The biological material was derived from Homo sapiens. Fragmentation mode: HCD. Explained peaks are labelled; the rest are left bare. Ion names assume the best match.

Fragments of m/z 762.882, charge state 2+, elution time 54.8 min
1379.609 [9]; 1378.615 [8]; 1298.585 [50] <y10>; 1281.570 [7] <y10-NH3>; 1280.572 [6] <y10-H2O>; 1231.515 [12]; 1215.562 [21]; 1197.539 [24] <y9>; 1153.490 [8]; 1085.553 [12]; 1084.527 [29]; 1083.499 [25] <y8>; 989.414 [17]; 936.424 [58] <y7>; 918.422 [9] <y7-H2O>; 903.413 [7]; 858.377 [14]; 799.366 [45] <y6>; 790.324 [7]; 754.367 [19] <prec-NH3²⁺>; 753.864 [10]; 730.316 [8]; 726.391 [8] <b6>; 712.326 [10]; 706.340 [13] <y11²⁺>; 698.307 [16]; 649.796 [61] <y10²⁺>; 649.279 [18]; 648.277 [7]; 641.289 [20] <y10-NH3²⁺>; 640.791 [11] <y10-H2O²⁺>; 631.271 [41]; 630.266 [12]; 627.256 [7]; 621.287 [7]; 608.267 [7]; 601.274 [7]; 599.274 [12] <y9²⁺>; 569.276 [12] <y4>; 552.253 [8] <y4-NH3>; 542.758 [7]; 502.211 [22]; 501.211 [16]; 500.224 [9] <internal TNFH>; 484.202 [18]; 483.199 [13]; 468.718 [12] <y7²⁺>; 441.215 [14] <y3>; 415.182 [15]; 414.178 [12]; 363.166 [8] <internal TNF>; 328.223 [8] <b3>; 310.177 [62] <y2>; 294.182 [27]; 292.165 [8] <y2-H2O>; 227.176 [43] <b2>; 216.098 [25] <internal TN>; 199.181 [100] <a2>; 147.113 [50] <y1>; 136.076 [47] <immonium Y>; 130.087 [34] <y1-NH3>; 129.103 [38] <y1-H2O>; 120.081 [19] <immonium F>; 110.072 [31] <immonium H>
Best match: LITNFHTEQMYK [0.99]
PTMs: none
Elemental formula: C69H105N17O20S
Theoretical neutral mass: 1523.7442 Da
Explained intensity: 68%
From protein: Actin-related protein 2/3 complex subunit 4 (ARPC4, P59998)
Position in protein: 117-128
Taxon: Homo sapiens